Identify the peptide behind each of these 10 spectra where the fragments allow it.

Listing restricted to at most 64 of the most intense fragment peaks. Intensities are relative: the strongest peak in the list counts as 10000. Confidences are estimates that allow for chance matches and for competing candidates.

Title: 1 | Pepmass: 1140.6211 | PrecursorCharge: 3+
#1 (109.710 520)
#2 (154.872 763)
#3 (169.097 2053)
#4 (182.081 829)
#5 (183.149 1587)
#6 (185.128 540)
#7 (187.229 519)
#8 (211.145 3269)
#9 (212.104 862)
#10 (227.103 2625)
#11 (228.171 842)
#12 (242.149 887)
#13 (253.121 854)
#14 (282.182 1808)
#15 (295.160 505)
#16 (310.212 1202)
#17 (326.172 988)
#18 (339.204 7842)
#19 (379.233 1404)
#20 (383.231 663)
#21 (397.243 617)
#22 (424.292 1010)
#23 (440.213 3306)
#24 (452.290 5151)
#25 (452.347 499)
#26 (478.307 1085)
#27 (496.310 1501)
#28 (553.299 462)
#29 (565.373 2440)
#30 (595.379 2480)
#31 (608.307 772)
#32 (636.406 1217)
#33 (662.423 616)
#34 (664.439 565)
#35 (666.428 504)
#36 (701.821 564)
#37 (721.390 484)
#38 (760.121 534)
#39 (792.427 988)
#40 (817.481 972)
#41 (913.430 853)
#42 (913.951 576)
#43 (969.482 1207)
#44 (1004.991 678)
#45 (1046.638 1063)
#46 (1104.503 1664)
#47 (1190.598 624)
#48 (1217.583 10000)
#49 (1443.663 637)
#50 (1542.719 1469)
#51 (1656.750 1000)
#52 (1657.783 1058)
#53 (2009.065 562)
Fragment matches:
- y1, 182.081
- y2, 253.121
- y7, 817.481
- b10, 1104.503
- b11, 1217.583
- b13, 1443.663
- b14, 1542.719
- b18^2, 969.482
- b19^2, 1004.991
- PAL internal, 282.182
- VLP internal, 310.212
- PEV internal, 326.172
- PLQ internal, 339.204
- SVVP internal, 383.231
- PLVS internal, 397.243
- PEVN internal, 440.213
- PLVSV internal, 496.310
- PLQLI internal, 565.373
- PLVSVV internal, 595.379
- PEVNPA internal, 608.307
- PLQLIA internal, 636.406
Top candidate: GLDDADDRFVLPEVNPALAPLVSVVPLQLIAY
Assignment confidence: 90%
Mods: none
Molecular formula: C158H251N37O47
Share of listed intensity explained: 56%
Backbone bonds with an ion: 9 of 31
Protein: Glutamine--fructose-6-phosphate aminotransferase [isomerizing] (glmS, P0CI73)
Position in protein: 546-577

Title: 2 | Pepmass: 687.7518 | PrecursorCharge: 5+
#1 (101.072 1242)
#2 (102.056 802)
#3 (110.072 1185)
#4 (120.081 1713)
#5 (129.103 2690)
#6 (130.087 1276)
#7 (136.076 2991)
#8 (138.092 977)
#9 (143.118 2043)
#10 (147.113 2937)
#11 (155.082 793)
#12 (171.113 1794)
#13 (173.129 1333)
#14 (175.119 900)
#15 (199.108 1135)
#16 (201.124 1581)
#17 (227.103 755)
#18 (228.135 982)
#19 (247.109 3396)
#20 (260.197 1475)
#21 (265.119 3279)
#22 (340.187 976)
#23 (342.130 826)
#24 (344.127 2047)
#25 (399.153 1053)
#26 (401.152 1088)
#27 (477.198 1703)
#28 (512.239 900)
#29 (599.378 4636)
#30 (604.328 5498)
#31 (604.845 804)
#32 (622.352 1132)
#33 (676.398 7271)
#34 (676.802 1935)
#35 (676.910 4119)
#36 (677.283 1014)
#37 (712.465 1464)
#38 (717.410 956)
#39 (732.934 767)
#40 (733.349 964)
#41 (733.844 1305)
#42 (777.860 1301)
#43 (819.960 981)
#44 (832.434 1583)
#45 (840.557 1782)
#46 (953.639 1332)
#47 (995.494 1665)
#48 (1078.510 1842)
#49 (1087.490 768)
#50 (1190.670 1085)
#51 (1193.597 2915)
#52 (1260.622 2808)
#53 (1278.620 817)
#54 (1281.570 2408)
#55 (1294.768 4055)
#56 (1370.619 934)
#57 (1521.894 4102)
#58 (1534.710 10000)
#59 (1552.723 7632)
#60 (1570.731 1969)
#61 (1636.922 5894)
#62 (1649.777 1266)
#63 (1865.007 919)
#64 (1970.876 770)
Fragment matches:
- y1, 147.113
- y2, 260.197
- y5, 599.378
- y6, 712.465
- y7, 840.557
- y8, 953.639
- y11, 1294.768
- y12^2, 676.398
- y13^2, 732.934
- y14, 1521.894
- y15, 1636.922
- y17, 1865.007
- b12, 1370.619
- b14, 1570.731
- b18, 1970.876
- y1-H2O, 129.103
- y1-NH3, 130.087
- b9-H2O, 1087.490
- b11-H2O, 1281.570
- b12-H2O^2, 676.802
- b13-H2O^2, 733.349
- b13-NH3^2, 733.844
- b14-H2O, 1552.723
- b15-H2O, 1649.777
- a1, 102.056
- a2, 265.119
- GI-CO internal, 143.118
- GP internal, 155.082
- GI internal, 171.113
- IS-CO internal, 173.129
- PE-CO internal, 199.108
- IS internal, 201.124
- PE internal, 227.103
- GIG internal, 228.135
- IPE internal, 340.187
- PED internal, 342.130
- PMD internal, 344.127
- GPED internal, 399.153
- PMDG internal, 401.152
- Imm-Q, 101.072
- Imm-H, 110.072
- Imm-Y, 136.076
Top candidate: EYN(+0.98)GQYHVLHGAISPMDGIGPEDIKIPELLK
Assignment confidence: 75%

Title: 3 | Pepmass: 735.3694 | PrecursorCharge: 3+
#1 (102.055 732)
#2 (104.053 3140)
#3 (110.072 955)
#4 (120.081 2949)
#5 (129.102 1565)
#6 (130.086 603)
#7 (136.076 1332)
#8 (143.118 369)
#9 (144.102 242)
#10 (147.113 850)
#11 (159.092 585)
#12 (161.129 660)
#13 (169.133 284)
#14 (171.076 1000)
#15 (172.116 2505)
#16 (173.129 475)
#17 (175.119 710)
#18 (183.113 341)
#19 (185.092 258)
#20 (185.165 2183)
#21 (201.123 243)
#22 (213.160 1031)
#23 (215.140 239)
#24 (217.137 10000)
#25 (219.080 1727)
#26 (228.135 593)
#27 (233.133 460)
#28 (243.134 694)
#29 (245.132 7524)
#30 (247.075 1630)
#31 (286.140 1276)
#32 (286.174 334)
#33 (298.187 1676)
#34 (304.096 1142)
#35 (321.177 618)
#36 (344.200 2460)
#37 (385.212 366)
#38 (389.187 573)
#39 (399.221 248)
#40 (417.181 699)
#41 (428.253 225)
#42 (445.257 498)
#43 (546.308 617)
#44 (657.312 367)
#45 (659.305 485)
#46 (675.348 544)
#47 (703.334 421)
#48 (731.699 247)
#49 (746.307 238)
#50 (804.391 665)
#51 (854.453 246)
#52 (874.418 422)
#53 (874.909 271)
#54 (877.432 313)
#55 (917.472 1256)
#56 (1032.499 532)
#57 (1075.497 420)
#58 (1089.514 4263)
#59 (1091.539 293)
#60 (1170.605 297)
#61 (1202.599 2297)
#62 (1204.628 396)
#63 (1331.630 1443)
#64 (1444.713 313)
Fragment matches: none
Top candidate: no peptide assigned

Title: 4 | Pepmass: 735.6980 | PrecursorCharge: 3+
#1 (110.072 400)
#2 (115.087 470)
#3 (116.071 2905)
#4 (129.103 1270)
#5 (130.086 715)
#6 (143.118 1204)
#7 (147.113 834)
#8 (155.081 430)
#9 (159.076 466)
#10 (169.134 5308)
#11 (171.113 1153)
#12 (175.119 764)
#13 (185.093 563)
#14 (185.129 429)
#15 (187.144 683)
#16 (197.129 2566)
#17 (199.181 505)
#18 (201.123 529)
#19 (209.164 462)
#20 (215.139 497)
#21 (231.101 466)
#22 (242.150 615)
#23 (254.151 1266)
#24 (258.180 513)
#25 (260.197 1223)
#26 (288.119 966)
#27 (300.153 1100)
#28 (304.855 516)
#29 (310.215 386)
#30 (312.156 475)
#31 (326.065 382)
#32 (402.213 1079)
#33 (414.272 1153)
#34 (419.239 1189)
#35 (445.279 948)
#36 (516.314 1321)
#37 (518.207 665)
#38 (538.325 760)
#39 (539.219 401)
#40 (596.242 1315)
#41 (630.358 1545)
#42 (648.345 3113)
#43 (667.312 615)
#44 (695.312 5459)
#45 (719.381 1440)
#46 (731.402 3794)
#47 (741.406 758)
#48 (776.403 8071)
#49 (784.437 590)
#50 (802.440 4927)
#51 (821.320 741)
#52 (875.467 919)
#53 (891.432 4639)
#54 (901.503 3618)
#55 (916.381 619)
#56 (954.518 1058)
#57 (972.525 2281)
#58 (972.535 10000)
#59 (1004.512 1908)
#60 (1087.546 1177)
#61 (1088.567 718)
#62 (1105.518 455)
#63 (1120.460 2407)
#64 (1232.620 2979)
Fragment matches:
- y1, 147.113
- y2, 260.197
- y4, 445.279
- y5, 516.314
- y6, 630.358
- y7, 731.402
- y8, 802.440
- y9, 901.503
- y10, 972.535
- b3, 288.119
- b5, 518.207
- b8, 821.320
- b11, 1120.460
- y1-H2O, 129.103
- y1-NH3, 130.086
- y8-H2O, 784.437
- y10-H2O, 954.518
- b9-H2O, 916.381
- AVA internal, 242.150
- IAD internal, 300.153
Top candidate: SGE(+14.02)TEDSTIADIAVATNAGQIK
Assignment confidence: 70%

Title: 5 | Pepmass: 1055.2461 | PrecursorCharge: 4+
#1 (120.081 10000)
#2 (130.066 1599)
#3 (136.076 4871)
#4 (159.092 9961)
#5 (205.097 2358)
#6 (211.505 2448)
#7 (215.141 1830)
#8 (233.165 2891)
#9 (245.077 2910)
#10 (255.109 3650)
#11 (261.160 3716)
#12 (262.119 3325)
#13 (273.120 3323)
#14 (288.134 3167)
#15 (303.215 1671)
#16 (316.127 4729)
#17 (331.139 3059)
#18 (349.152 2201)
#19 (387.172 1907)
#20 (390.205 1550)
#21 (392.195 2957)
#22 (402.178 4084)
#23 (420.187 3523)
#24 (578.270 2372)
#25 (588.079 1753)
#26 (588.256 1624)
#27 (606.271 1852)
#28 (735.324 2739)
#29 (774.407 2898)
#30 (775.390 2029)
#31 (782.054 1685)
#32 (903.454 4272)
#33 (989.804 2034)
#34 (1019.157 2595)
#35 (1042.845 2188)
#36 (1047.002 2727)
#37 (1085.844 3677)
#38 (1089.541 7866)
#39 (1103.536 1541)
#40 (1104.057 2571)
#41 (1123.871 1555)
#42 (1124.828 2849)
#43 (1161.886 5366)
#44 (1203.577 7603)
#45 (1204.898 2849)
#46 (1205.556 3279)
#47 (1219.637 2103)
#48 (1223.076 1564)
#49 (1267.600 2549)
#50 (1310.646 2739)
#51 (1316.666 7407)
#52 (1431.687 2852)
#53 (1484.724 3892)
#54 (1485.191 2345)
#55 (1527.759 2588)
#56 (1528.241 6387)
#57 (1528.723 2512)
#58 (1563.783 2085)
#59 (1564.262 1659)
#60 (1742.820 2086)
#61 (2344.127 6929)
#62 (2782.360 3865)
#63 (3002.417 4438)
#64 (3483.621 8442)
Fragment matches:
- y2, 303.215
- y6, 774.407
- y7, 903.454
- y8, 1089.541
- y9, 1203.577
- y10, 1316.666
- y11, 1431.687
- y17^2, 1047.002
- y18^2, 1103.536
- y22, 2782.360
- y24^2, 1484.724
- y25^2, 1528.241
- y25^3, 1019.157
- y26^3, 1042.845
- y27^3, 1085.844
- y29, 3483.621
- y29^3, 1161.886
- y30^3, 1204.898
- b2, 205.097
- b3, 262.119
- b4, 349.152
- b5, 420.187
- b6, 606.271
- b7, 735.324
- b4-H2O, 331.139
- b5-H2O, 402.178
- b6-H2O, 588.256
- a5, 392.195
- a6, 578.270
- LF-CO internal, 233.165
- DE internal, 245.077
- LF internal, 261.160
- GGSA internal, 273.120
- WE-CO internal, 288.134
- WE internal, 316.127
- Imm-F, 120.081
- Imm-Y, 136.076
- Imm-W, 159.092
Top candidate: FGGSAWELDEASGEYYLHLFDVTQADLNWENEEVRK
Assignment confidence: 90%
Mods: none
Molecular formula: C190H269N47O63
Share of listed intensity explained: 71%
Backbone bonds with an ion: 20 of 35

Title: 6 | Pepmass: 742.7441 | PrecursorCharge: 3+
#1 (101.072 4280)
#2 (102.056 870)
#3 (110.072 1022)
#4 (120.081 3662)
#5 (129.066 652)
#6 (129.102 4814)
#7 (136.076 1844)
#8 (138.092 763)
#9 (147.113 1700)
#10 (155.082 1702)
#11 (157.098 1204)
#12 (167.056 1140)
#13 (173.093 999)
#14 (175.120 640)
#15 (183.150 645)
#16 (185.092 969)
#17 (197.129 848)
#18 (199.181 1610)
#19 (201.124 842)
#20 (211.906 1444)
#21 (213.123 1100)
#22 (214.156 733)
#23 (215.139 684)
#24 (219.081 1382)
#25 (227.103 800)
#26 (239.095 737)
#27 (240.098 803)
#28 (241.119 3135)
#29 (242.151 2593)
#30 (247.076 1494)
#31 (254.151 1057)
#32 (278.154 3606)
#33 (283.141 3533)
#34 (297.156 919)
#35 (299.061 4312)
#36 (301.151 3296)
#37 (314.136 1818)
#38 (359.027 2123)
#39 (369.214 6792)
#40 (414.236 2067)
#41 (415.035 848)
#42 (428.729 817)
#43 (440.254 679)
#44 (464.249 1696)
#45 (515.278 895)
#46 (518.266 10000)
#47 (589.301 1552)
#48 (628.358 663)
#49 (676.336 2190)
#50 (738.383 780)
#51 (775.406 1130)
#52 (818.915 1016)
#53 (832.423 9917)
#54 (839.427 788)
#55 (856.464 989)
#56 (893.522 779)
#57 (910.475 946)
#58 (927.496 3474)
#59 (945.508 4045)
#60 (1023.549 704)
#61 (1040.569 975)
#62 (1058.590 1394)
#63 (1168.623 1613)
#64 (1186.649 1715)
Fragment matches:
- y2, 278.154
- y4, 518.266
- y5, 589.301
- y6, 676.336
- y7, 775.406
- y8, 832.423
- y9, 945.508
- y10, 1058.590
- y11, 1186.649
- b2, 173.093
- b3, 301.151
- b4, 414.236
- b5, 515.278
- b6, 628.358
- b8, 856.464
- b9, 927.496
- b10, 1040.569
- b11, 1168.623
- y9-H2O^2, 464.249
- b2-H2O, 155.082
- b3-H2O, 283.141
- b8-NH3, 839.427
- b9-NH3, 910.475
- b10-NH3, 1023.549
- GV-CO internal, 129.102
- GV internal, 157.098
- IT-H2O internal, 197.129
- PE(+14.02)-CO internal, 213.123
- QI-CO internal, 214.156
- IT internal, 215.139
- PE(+14.02) internal, 241.119
- QI internal, 242.151
- PE(+14.02)K internal, 369.214
- APE(+14.02)K internal, 440.254
- Imm-Q, 101.072
Top candidate: ATQITLNNALQLIGVSAPE(+14.02)KM
Assignment confidence: 85%
Mods: methylation on E19
Molecular formula: C97H168N26O31S
Share of listed intensity explained: 70%
Backbone bonds with an ion: 16 of 20
Protein: Arginine--tRNA ligase (argS, P46906)
Position in protein: 536-556

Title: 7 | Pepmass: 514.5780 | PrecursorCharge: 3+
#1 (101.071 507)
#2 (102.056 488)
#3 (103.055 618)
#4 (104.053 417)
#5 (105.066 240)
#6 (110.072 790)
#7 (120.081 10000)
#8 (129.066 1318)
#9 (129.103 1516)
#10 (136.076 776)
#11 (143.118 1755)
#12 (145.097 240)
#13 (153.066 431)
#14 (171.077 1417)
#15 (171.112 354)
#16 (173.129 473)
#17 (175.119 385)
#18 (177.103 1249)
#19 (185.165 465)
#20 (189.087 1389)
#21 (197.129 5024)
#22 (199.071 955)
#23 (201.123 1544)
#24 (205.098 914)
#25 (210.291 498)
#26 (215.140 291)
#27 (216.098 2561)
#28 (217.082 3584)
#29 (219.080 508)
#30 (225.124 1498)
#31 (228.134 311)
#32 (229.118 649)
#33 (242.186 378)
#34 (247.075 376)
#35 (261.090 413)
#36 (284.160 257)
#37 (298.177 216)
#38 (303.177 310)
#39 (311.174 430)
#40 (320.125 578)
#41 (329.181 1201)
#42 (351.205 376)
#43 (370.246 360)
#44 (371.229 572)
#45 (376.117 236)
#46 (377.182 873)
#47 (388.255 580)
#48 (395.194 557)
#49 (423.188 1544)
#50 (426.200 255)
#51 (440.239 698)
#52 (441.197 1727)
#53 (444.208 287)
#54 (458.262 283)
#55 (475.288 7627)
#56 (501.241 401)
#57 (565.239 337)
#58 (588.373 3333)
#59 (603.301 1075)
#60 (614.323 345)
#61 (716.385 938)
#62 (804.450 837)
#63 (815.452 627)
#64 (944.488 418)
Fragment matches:
- y2, 303.177
- y3, 440.239
- y4, 603.301
- y5, 716.385
- y6, 815.452
- y7, 944.488
- b2, 205.098
- a2, 177.103
- GFD internal, 320.125
- DME internal, 376.117
- Imm-E, 102.056
- Imm-M, 104.053
- Imm-H, 110.072
- Imm-F, 120.081
- Imm-Y, 136.076
Top candidate: FGFDMEVLYHNR(+14.02)
Assignment confidence: 60%

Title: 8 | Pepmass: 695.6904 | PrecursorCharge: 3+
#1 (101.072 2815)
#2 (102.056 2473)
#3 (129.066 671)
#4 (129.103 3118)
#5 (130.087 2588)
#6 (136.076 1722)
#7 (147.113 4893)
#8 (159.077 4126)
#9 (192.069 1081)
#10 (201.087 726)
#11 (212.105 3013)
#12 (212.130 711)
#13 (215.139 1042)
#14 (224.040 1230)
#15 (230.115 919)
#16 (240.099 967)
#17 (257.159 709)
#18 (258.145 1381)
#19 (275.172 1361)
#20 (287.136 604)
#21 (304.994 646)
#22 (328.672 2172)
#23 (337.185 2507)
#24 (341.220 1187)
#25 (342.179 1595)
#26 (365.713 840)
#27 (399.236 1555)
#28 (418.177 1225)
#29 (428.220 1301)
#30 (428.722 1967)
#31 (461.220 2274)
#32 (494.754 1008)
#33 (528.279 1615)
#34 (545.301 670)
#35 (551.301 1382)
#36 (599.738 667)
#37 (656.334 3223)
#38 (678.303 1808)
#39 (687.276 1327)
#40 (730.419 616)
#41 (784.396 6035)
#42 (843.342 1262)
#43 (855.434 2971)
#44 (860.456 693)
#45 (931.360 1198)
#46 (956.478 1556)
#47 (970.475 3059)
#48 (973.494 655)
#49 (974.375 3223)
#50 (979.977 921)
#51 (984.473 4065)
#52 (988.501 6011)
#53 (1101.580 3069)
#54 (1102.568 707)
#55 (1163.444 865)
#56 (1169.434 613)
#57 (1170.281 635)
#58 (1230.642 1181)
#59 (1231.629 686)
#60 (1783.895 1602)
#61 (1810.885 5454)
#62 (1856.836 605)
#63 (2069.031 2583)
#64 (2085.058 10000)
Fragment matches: none
Top candidate: no confident match

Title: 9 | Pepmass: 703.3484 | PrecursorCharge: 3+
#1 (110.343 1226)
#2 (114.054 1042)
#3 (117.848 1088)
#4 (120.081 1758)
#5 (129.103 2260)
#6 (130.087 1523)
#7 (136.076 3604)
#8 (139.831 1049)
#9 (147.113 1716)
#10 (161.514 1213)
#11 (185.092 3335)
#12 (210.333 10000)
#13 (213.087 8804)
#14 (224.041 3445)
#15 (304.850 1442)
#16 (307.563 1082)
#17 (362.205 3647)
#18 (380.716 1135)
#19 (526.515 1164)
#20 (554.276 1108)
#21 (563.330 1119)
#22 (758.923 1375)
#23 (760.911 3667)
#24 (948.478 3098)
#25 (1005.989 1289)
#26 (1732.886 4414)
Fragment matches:
- y1, 147.113
- y4, 362.205
- y13^2, 760.911
- y15, 1732.886
- y16^2, 948.478
- y17^2, 1005.989
- b2, 213.087
- y1-H2O, 129.103
- y1-NH3, 130.087
- a2, 185.092
- Imm-Y, 136.076
Top candidate: PDYPDQRIEYILQDSGAK
Assignment confidence: 90%
Mods: none
Molecular formula: C93H142N24O32
Share of listed intensity explained: 56%
Backbone bonds with an ion: 6 of 17

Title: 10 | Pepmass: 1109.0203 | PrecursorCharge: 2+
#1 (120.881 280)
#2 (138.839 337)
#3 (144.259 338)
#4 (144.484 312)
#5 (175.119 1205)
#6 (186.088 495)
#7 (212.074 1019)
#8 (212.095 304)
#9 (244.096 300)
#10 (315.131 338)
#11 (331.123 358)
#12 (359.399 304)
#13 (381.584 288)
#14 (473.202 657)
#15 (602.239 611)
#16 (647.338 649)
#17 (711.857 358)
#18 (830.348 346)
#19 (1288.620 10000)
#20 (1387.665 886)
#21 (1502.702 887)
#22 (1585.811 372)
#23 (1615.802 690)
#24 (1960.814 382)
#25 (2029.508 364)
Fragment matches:
- y1, 175.119
- y5, 647.338
- y11, 1288.620
- y12, 1387.665
- y13, 1502.702
- y14, 1615.802
- b5, 473.202
- b6, 602.239
- b8, 830.348
- NA internal, 186.088
- ENA internal, 315.131
- SEN internal, 331.123
Top candidate: ASENAEIDVPQAMVDTE(+14.02)LDR
Assignment confidence: 25%
Other candidates: ASENAEIDVPQAMVDTELD(+14.02)R (15%)

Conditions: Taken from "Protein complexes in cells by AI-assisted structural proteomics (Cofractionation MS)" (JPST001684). The biological source of the sample is Bacillus subtilis subsp. subtilis str. 168. Proteins were subjected to digestion with trypsin. The peptides were measured on Q Exactive.